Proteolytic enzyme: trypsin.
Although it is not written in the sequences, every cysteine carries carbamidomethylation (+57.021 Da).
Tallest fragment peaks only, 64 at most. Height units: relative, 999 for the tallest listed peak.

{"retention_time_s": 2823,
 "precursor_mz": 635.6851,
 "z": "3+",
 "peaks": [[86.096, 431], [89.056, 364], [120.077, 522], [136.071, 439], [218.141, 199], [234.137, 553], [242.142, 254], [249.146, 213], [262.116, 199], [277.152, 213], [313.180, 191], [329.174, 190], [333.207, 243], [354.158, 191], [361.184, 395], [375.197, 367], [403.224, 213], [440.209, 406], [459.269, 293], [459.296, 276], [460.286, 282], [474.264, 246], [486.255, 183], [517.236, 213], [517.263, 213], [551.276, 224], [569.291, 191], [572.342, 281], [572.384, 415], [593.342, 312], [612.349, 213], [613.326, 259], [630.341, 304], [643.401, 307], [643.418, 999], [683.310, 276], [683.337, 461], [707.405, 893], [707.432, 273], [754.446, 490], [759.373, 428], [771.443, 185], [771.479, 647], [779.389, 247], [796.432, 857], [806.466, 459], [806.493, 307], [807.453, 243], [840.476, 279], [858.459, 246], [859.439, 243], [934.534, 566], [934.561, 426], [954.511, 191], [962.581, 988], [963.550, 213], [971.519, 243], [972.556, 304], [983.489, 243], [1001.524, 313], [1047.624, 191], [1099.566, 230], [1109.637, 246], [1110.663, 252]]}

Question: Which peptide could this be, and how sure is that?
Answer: {"MSGIQLEVLYQALLQAK": 0.99}

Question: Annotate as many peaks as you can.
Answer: 86.096 [imm L/I]; 459.296 [y4]; 517.236 [b5]; 572.384 [y5]; 643.418 [y6]; 754.446 [y7-NH3]; 759.373 [b7]; 771.479 [y7]; 806.466 [y14-H2O++]; 934.534 [y8]; 954.511 [b9-NH3]; 971.519 [b9]; 1047.624 [y9]

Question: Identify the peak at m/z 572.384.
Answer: What appears at m/z 572.384 is y5, namely the last 5 residues (LLQAK), charge 1+.

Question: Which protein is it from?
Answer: Polyribonucleotide nucleotidyltransferase (pnp, Q9ZK11, Helicobacter pylori), residues 509 to 525.

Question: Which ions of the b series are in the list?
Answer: b5, b7 and b9.